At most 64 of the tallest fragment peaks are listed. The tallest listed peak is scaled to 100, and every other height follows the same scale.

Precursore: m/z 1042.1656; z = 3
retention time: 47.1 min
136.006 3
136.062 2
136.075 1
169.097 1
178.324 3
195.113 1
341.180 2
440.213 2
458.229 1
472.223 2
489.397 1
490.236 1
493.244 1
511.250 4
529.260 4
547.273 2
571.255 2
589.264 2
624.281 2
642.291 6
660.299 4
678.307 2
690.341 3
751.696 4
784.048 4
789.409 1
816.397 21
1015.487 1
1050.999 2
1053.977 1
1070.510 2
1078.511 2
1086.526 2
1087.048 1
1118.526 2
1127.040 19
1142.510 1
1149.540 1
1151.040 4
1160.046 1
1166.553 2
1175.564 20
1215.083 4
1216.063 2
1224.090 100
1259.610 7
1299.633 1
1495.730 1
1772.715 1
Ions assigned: 169.097 (internal AP) | 195.113 (internal PP) | 589.264 (b6-H2O) | 660.299 (b7-H2O) | 678.307 (b7) | 690.341 (y7) | 789.409 (y8) | 1070.510 (y11) | 1078.511 (y23^2) | 1118.526 (y24-NH3^2) | 1127.040 (y24^2) | 1166.553 (y25-H2O^2) | 1175.564 (y25^2) | 1215.083 (y26-H2O^2) | 1224.090 (y26^2) | 1259.610 (y27^2) | 1299.633 (y14)
Candidates, best first:
  MSTSSLAPPPPNSSSTSPVSAASGHVSNAAAEK - fairly confident
Mods: none
Bonds covered: 9 of 32
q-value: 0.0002
Source protein: BY PROTMAP: gi|647398251|emb|CDR41975.1| RHTO0S06e08416g2_1 [Rhodosporidium toruloides] (FGENESH: predicted gene_3.517, A0A0K3CCC4)
Position in protein: 226-258
Protein's organism: Rhodotorula toruloides
Observed mass: 3123.475 Da

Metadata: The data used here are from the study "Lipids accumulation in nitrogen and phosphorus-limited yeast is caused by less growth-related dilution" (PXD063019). Species in the dataset: Yarrowia lipolytica and Rhodotorula toruloides. Experimental condition: strain: IFO0880; material: cells; method: label-free data-dependent acquisition, Orbitrap Fusion Lumos. enzyme=trypsin. Which fragmentation method? HCD.